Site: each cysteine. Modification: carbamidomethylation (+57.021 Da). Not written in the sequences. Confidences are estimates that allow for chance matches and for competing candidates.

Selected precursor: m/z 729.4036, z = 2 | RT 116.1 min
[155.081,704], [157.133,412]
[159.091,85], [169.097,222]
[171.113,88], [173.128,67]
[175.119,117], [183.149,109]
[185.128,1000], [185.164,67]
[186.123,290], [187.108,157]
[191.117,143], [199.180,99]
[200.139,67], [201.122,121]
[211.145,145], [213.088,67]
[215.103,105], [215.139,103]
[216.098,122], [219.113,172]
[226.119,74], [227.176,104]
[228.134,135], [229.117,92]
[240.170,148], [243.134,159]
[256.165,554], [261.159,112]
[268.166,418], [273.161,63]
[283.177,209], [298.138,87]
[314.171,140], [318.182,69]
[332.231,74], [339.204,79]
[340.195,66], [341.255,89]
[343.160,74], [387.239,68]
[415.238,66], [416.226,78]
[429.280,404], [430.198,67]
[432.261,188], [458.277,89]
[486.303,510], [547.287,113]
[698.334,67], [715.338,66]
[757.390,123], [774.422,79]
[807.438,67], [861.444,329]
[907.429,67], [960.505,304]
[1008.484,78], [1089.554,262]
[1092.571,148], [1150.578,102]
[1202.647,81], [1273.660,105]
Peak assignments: 157.133 (a2); 159.091 (imm. W); 185.128 (b2); 256.165 (b3); 314.171 (int(ALE)); 343.160 (int(NLD)); 415.238 (y3-NH3); 432.261 (y3); 547.287 (y4); 757.390 (y6-NH3); 774.422 (y6); 861.444 (y7); 960.505 (y8); 1089.554 (y9); 1202.647 (y10)
Suggested sequence: LAALEVSNLDWVK
Confidence in the match: high
Chemical formula: C67H108N16O20; Error: +0.0 ppm; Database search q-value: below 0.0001; Protein match: Chromosome partition protein Smc (smc, Q1LNG7); Species: Cupriavidus metallidurans; Order taken from the database: L1-A2, N8-L9, W11-K13

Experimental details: The biological source of the sample is Cupriavidus metallidurans CH34. The sample: medium: Tris-buffered mineral salt medium with sodium gluconate. The sample was digested using trypsin. Mass spectrometer: Orbitrap Exploris 480. Fragmentation method: HCD.